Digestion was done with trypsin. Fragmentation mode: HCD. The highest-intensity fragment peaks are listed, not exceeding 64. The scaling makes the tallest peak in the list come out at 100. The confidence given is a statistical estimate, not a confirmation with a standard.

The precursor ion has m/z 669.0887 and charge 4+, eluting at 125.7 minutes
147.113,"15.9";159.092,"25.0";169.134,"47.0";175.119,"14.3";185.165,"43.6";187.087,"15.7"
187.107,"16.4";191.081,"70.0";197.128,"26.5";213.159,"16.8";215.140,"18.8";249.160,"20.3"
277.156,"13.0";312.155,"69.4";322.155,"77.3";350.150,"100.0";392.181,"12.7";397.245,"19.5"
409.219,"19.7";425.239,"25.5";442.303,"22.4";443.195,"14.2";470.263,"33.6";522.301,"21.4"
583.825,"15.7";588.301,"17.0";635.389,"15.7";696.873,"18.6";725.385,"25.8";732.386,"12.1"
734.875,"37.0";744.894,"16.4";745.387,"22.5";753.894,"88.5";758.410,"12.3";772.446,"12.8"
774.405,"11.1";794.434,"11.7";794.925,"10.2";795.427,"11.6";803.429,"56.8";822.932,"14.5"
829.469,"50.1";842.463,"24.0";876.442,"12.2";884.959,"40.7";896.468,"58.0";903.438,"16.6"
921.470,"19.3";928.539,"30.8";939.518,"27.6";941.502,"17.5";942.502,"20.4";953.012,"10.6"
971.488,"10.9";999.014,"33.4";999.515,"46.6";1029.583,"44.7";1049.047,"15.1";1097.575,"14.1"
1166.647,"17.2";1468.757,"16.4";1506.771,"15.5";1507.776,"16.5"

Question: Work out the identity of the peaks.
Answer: 159.092 imm. W; 169.134 int(PV-CO); 175.119 y1; 197.128 int(PV); 249.160 int(LY-CO); 277.156 int(LY); 312.155 int(PVD); 322.155 a2; 350.150 b2; 392.181 int(DLY); 409.219 y3; 425.239 int(PVDL); 443.195 int(MPVD); 522.301 y4; 583.825 y10 2+; 588.301 int(PVDLY); 635.389 y5; 696.873 y12 2+; 725.385 y13 2+; 744.894 y14-H2O 2+; 745.387 y14-NH3 2+; 753.894 y14 2+; 772.446 y6; 803.429 y15 2+; 829.469 y7; 876.442 y16-NH3 2+; 884.959 y16 2+; 928.539 y8; 941.502 y17 2+; 999.014 y18 2+; 999.515 y18 2+ M+1; 1029.583 y9; 1166.647 y10; 1506.771 y14; 1507.776 y14 M+1

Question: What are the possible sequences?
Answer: YWMPVDLYVGGPEHTVGHLLYAR
Reliability: almost certain
Could also be: none found